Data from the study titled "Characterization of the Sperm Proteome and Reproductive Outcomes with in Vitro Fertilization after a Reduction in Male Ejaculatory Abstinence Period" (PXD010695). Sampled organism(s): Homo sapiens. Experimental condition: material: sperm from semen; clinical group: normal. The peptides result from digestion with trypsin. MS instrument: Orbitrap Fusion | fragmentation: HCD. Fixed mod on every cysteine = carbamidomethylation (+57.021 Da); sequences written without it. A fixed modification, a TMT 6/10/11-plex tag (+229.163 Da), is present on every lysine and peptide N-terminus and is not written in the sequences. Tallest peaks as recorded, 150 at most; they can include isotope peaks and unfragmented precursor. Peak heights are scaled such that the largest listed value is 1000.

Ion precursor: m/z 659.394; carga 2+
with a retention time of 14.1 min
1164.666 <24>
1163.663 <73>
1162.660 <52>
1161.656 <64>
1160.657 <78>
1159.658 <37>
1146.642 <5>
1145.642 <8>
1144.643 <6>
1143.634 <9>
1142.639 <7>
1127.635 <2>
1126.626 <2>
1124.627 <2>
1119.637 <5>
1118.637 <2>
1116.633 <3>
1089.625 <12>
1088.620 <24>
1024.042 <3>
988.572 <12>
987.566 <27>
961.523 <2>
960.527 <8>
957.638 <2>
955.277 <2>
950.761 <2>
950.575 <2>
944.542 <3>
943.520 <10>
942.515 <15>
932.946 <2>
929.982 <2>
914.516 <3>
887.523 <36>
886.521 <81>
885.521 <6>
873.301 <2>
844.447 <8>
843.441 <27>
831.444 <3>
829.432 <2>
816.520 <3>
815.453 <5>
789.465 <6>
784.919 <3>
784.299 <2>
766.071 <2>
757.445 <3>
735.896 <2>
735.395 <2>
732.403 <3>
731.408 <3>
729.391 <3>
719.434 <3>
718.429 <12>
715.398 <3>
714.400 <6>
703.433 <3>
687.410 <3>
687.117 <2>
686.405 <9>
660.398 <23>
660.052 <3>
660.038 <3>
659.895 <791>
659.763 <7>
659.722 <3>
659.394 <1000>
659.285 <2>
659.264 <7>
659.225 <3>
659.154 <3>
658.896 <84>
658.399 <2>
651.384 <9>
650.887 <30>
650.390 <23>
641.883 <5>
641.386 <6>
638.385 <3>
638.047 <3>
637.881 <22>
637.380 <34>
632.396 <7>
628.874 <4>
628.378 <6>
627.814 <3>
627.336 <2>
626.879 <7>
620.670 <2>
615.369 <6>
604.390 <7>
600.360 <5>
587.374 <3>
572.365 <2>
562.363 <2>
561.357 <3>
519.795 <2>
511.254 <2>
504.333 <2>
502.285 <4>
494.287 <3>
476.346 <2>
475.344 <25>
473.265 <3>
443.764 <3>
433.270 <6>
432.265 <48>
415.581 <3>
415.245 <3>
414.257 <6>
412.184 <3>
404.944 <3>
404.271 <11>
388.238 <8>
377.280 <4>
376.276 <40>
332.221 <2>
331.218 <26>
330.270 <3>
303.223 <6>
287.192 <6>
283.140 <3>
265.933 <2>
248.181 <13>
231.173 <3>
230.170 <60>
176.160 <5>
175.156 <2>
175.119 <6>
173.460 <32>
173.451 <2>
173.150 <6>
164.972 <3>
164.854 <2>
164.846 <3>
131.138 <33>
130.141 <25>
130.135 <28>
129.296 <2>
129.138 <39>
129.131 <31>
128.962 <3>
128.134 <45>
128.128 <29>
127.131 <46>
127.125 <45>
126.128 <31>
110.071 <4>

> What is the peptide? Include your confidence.
TTPANEVK
Assignment confidence: very strong

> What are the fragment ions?
mz,ion
126.128,reporter ion
127.125,reporter ion
127.131,reporter ion
128.128,reporter ion
128.134,reporter ion
129.131,reporter ion
129.138,reporter ion
130.135,reporter ion
130.141,reporter ion
131.138,reporter ion
230.170,whole tag
231.173,whole tag M+1
283.140,int. PAN
303.223,a_1
331.218,b_1
332.221,b_1 M+1
376.276,y_1
377.280,y_1 M+1
404.271,a_2
412.184,int. PANE
414.257,b_2-H2O
432.265,b_2
433.270,b_2 M+1
443.764,y_6^2+
475.344,y_2
476.346,y_2 M+1
494.287,y_7^2+
511.254,int. PANEV
600.360,b_4
604.390,y_3
650.390,precursor-H2O^2+
650.887,precursor-H2O^2+ M+1
651.384,precursor-H2O^2+ M+2
659.394,precursor^2+
659.895,precursor^2+ M+1
660.398,precursor^2+ M+2
686.405,a_5
687.410,a_5 M+1
714.400,b_5
715.398,b_5 M+1
718.429,y_4
719.434,y_4 M+1
789.465,y_5
843.441,b_6
844.447,b_6 M+1
886.521,y_6
887.523,y_6 M+1
914.516,a_7
942.515,b_7
943.520,b_7 M+1
987.566,y_7
988.572,y_7 M+1

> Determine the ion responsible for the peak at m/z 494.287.
The ion y_7^2+ accounts for m/z 494.287: the last 7 residues (TPANEVK), charge 2+.

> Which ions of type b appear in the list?
b1, b2, b4, b5, b6 and b7.

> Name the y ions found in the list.
y1, y2, y3, y4, y5, y6 and y7.

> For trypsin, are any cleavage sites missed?
Missed cleavages: none.